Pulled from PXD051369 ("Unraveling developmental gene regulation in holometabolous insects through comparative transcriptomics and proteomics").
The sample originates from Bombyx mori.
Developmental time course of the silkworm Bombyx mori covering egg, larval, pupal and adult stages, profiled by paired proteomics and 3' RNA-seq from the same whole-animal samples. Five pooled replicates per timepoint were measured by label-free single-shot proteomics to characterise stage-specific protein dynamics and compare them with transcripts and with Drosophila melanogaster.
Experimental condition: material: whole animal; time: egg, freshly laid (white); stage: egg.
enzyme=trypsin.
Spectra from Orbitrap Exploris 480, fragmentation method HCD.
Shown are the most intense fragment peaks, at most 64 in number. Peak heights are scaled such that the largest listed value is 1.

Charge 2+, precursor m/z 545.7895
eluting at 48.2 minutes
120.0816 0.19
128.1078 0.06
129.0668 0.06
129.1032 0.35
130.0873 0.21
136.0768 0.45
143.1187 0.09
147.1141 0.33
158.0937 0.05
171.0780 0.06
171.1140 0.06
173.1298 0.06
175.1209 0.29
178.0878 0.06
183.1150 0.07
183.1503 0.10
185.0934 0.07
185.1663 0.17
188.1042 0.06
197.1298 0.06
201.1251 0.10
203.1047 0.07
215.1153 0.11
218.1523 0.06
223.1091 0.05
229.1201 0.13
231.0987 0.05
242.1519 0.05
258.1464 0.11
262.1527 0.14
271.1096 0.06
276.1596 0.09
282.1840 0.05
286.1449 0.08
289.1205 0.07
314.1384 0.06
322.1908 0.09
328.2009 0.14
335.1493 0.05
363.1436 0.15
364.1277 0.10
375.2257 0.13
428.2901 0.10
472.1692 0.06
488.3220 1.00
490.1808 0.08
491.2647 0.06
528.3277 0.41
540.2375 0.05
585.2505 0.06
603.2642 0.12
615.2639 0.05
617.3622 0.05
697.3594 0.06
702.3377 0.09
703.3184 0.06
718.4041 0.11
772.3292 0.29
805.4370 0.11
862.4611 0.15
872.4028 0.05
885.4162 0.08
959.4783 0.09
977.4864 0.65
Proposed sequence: LN[Deamidated]GSTELVEK 0.99
Elemental formula: C46H79N11O19
Monoisotopic mass: 1089.5554 Da
Explained intensity: 33%
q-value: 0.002
Precursor neutral mass: 1089.564 Da
Peaks accounted for: y(1)-H2O 129.1032, y(1)-NH3 130.0873, y(1) 147.1141, a(2) 201.1251, b(2) 229.1201, a(3) 258.1464, y(2) 276.1596, b(3) 286.1449, y(3) 375.2257, b(6)-H2O 585.2505, b(6) 603.2642, y(5) 617.3622, y(6) 718.4041, y(7) 805.4370, y(8) 862.4611, y(9)-H2O 959.4783, y(9) 977.4864